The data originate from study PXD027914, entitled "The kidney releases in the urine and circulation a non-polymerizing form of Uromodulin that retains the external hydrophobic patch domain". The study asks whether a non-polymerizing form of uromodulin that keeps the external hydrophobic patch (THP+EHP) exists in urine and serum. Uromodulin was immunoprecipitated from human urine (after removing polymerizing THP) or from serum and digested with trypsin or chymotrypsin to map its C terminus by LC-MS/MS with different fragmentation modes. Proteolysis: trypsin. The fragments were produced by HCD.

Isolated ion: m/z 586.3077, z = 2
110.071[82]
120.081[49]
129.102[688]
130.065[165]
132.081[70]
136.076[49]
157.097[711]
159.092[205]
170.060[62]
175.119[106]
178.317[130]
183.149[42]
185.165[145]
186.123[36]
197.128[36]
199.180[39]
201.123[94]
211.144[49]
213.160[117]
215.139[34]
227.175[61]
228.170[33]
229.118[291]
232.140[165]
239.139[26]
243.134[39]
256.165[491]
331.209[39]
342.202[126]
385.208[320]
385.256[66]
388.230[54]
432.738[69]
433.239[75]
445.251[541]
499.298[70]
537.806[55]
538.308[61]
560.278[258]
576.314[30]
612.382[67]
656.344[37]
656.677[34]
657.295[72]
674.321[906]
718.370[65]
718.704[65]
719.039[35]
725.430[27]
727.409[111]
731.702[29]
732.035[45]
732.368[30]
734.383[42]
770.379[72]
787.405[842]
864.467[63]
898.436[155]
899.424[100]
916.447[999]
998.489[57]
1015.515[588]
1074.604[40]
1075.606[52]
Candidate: (carb)-IVELNDGGVGR, probability 45%; or (carb)-IVEINDGGVGR, probability 45%
These differ only by I and L, which have the same mass.
Neutral mass: 1170.601 Da
Identified fragments (first sequence): 175.12 is y1; 232.14 is y2; 331.21 is y3; 388.23 is y4; 445.25 is y5; 560.28 is y6; 674.32 is y7; 787.41 is y8; 916.45 is y9; 1015.52 is y10; 157.10 is b1; 256.17 is b2; 385.21 is b3; 657.30 is y7-NH3; 770.38 is y8-NH3; 898.44 is y9-H2O; 899.42 is y9-NH3; 998.49 is y10-NH3; 129.10 is a1; 228.17 is a2; 201.12 is VE-CO internal; 215.14 is EL-CO internal; 229.12 is VE internal; 243.13 is EL internal; 342.20 is VEL internal